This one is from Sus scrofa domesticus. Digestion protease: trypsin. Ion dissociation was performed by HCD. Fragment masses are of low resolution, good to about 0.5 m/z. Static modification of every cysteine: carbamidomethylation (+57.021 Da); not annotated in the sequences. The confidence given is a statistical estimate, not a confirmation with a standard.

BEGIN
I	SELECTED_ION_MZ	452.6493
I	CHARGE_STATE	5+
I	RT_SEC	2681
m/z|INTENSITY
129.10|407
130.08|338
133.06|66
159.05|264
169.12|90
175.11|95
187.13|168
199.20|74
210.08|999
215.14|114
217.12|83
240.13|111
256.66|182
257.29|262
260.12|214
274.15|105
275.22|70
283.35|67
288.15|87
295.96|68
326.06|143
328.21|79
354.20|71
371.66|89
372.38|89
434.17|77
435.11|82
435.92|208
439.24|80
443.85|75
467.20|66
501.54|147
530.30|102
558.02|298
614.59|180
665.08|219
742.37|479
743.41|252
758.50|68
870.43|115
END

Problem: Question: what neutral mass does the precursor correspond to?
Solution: 2258.210 Da, i.e. (m/z − 1.00728) × 5.

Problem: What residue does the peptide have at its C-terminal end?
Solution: It is arginine (R).

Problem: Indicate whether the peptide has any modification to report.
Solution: No, nothing to report.

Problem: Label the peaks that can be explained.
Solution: {"175.11": "y1 +R", "274.15": "y2 +V", "530.30": "y4 +QK", "742.37": "y6 +PD", "371.66": "y6++", "870.43": "y7 +K", "435.92": "y7++", "501.54": "y8++ +M", "558.02": "y9++ +L", "614.59": "y10++ +I", "665.08": "y11++ +T", "443.85": "y11+++", "129.10": "b2++ +QK", "240.13": "b2-NH3", "354.20": "b3-NH3", "467.20": "b4-NH3", "159.05": "immonium W", "743.41": "y6 M+1"}

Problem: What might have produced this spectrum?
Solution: QKNLCTWTILMKPDQKVR
Match probability: 0.99

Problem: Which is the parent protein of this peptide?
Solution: Major seminal plasma glycoprotein PSP-II (P35496), residues 47 to 64; the same sequence is also encoded elsewhere (other genes: 3).

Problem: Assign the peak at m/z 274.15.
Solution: What appears at m/z 274.15 is y2, namely the last 2 residues (VR), charge 1+.